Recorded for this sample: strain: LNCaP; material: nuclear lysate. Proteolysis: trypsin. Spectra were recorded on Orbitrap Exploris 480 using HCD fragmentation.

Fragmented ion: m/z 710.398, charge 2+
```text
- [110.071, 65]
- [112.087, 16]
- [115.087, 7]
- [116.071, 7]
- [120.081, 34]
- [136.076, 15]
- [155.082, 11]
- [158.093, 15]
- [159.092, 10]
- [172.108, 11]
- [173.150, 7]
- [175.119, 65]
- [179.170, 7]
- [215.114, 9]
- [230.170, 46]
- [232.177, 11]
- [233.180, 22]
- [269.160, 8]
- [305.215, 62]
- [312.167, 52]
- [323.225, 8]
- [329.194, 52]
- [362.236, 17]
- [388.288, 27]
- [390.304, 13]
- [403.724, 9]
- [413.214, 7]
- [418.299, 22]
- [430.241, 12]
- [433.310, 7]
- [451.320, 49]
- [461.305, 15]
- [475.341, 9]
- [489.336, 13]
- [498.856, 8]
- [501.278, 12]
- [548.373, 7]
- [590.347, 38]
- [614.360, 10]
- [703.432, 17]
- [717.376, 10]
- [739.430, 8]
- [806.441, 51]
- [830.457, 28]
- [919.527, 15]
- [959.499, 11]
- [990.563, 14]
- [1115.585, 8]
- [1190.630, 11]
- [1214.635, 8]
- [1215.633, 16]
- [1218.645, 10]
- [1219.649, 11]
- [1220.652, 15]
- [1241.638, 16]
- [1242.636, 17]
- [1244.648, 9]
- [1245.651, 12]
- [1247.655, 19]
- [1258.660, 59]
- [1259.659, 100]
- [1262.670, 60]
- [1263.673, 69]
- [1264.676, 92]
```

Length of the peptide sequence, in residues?
The peptide has 11 residues.

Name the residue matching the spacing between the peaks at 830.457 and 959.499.
Subtraction gives 129.042, which matches the residue mass of glutamate (E) (129.043).

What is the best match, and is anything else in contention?
[TMTpro]-GVEICIATPGR (secure, 99%)

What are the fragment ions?
y1 175.119
whole tag 305.215
y3-NH3 312.167
y3 329.194
b5 806.441
b3 590.347
y8 830.457
b4 703.432
b1 362.236
Imm-R-NH3 112.087
y1-NH3 158.093
b2 461.305
b6 919.527
b7 990.563
y4 430.241
y5 501.278
y9 959.499
y6 614.360
y7 717.376
y2-NH3 215.114
y4-NH3 413.214
a2 433.310